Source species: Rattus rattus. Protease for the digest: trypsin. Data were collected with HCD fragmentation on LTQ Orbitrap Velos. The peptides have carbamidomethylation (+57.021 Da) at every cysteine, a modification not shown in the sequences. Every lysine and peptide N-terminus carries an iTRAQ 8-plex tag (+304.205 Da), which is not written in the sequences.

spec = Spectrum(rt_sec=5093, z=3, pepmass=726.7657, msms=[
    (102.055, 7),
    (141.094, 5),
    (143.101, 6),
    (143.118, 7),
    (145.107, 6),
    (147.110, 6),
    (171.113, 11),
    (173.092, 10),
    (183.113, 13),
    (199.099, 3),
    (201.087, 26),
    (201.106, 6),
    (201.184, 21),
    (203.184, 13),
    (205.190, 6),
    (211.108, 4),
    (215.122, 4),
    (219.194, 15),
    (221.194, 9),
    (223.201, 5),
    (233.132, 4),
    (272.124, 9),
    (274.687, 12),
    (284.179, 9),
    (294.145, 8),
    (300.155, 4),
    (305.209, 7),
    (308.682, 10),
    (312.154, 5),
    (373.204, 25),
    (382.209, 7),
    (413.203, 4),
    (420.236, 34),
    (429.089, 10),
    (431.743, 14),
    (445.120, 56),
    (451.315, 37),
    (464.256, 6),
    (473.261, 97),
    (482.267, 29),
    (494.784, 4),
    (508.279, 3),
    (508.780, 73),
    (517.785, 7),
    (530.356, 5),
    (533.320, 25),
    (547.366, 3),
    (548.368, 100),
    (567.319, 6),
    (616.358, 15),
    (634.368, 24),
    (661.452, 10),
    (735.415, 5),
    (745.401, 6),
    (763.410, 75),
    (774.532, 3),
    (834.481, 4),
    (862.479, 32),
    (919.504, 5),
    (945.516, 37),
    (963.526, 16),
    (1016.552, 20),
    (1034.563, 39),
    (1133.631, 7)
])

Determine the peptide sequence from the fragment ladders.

The precursor ion (m/z 726.7657, charge 3+) has a neutral mass of 2177.275 Da.

Starting from water plus a proton (19.018), the y series reads from the C-terminus:
y1 451.315: +432.297 = K(+304.21)
y2 548.368: +97.053 = P
y3 661.452: +113.084 = L/I
y4 774.532: +113.080 = L/I
From the last y ion up to MH+: 1403.75 = a gap of unknown composition

b series, N-terminal residue first, counted from a proton (1.007):
b1 420.236: +419.229 = D with the terminal +304.21
b2 533.320: +113.084 = L/I
b3 634.368: +101.048 = T
b4 763.410: +129.042 = E
b5 862.479: +99.069 = V
b6 963.526: +101.047 = T
b7 1034.563: +71.037 = A
b8 1133.631: +99.068 = V

The complement of y 774.532 lies 271.13 from b 1133.631: perhaps D + R (order unknown)

Reading, N- to C-terminus: DLTEVTAV[271.13]LLPK (unresolved stretches are given as masses). L is written for L/I.

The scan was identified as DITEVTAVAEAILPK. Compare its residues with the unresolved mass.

AEA weighs 271.117, for the gap of 271.13.
Total: 2177.277 Da calculated, 2177.275 Da from the precursor.

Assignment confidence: very strong, 99%
Fragment assignments:
y2 548.368
b4 763.410
b7 1034.563
y1 451.315
b6-H2O 945.516
b1 420.236
b5 862.479
internal-AE 201.087
b2 533.320
b3 634.368
b7-H2O 1016.552
b6 963.526
b3-H2O 616.358
y2^2 274.687
internal-AV 171.113
y3 661.452
internal-TA 173.092
internal-AEA 272.124
b8 1133.631
imm(E) 102.055
cleaved tag 305.209
internal-AV-CO 143.118
b4-H2O 745.401
y2-H2O 530.356
a4 735.415
a5 834.481
internal-VAE 300.155
y4 774.532